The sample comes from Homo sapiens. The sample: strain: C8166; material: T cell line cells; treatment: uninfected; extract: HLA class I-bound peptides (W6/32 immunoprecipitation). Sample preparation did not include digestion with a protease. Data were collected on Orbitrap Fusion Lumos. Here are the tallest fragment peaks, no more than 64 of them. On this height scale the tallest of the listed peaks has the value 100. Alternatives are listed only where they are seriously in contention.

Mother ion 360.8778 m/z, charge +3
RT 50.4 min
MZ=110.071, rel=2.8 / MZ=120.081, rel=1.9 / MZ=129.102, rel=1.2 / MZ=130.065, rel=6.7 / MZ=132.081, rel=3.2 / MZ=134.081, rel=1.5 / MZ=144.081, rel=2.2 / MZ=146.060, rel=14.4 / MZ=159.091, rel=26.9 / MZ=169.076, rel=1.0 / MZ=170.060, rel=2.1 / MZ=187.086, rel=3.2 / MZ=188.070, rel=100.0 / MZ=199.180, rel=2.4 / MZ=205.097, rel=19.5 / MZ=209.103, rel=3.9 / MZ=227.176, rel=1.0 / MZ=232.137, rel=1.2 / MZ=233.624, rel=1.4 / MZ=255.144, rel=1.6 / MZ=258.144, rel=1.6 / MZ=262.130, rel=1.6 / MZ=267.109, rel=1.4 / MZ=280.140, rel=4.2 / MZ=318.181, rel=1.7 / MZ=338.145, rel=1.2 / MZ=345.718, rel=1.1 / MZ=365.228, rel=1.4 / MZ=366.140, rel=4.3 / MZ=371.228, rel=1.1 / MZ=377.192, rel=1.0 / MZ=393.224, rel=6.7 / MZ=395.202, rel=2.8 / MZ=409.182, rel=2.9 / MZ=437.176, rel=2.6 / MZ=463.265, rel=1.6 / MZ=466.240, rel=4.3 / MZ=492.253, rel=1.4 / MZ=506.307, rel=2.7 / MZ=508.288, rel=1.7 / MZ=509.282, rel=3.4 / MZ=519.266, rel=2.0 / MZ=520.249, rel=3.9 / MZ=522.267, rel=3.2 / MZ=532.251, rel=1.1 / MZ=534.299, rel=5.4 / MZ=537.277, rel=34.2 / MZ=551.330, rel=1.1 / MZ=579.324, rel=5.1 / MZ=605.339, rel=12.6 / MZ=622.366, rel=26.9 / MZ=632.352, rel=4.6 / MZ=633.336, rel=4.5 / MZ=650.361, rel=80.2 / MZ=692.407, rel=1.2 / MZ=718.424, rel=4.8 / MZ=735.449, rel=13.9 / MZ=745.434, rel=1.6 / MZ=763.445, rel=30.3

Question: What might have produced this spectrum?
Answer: KEHAAIILW (confidence 0.99)

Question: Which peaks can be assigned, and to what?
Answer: 110.071: imm. H, 159.091: imm. W, 187.086: y1-H2O, 199.180: int. II-CO, 205.097: y1, 209.103: int. HA, 227.176: int. II, 233.624: b4 2+, 258.144: b2, 267.109: int. EH, 280.140: int. HAA, 318.181: y2, 338.145: int. EHA, 377.192: b3-H2O, 393.224: int. HAAI, 395.202: b3, 409.182: int. EHAA, 466.240: b4, 509.282: a5, 519.266: b5-H2O, 520.249: b5-NH3, 537.277: b5, 622.366: a6, 632.352: b6-H2O, 633.336: b6-NH3, 650.361: b6, 735.449: a7, 745.434: b7-H2O, 763.445: b7

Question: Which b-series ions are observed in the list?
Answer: b2, b3, b4, b5, b6 and b7.